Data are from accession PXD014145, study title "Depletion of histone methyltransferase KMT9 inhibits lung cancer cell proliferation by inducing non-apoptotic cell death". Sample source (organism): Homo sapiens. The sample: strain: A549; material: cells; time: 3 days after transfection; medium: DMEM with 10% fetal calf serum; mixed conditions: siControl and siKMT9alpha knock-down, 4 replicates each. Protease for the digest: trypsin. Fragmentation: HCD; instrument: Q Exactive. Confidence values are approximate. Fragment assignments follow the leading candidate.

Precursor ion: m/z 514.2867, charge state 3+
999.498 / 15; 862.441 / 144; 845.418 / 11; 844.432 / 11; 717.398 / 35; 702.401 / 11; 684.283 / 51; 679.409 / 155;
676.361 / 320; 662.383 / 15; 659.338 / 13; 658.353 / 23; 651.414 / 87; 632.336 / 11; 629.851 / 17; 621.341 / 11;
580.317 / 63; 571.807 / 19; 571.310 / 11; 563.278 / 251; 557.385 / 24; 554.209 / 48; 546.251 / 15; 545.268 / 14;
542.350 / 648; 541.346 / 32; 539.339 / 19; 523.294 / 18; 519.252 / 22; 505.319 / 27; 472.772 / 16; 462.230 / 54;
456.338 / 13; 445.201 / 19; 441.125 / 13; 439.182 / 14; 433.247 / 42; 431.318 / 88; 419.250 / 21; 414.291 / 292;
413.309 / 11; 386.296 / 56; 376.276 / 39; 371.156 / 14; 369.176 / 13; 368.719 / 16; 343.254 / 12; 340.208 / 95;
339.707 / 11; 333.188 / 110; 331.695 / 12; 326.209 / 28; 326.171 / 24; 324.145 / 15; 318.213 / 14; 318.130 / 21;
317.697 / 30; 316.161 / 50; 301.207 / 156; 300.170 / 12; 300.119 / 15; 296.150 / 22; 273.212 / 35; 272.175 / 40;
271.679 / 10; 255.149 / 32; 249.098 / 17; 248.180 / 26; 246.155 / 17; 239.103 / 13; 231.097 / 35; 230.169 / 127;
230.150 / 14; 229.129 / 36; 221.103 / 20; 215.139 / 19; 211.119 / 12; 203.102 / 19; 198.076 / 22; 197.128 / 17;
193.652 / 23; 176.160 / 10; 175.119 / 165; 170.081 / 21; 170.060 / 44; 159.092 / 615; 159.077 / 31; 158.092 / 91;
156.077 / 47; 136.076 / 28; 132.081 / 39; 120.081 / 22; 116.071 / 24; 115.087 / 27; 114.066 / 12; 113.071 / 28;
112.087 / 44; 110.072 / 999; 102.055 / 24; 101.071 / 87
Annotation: 175.119: y1 | 246.155: y2 | 333.188: y3 | 462.230: y4 | 563.278: y5 | 676.361: y6 | 862.441: y7 | 999.498: y8 | 301.207: b1 | 414.291: b2 | 542.350: b3 | 679.409: b4 | 340.208: b4^2+ | 433.247: b5^2+ | 158.092: y1-NH3 | 229.129: y2-NH3 | 316.161: y3-NH3 | 445.201: y4-NH3 | 545.268: y5-H2O | 546.251: y5-NH3 | 658.353: y6-H2O | 659.338: y6-NH3 | 844.432: y7-H2O | 845.418: y7-NH3 | 662.383: b4-NH3 | 331.695: b4-NH3^2+ | 273.212: a1 | 386.296: a2 | 651.414: a4 | 159.077: internal SA | 197.128: internal LT-H2O | 203.102: internal TE-CO | 215.139: internal LT | 231.097: internal TE | 272.175: internal WL-CO | 296.150: internal HW-CO | 300.119: internal TES-H2O | 300.170: internal WL | 318.130: internal TES | 324.145: internal HW | 101.071: immonium Q | 102.055: immonium E | 110.072: immonium H | 112.087: immonium R-NH3 | 159.092: immonium W | 230.169: intact tag
Suggested sequence: [TMT6plex]-AIQHWLTESAR - 99%
Modified residues: a TMT 6/10/11-plex tag on the N-terminus
Precursor mass error: +1.4 ppm
Backbone bonds with an ion: 10 of 10
Taxon: Homo sapiens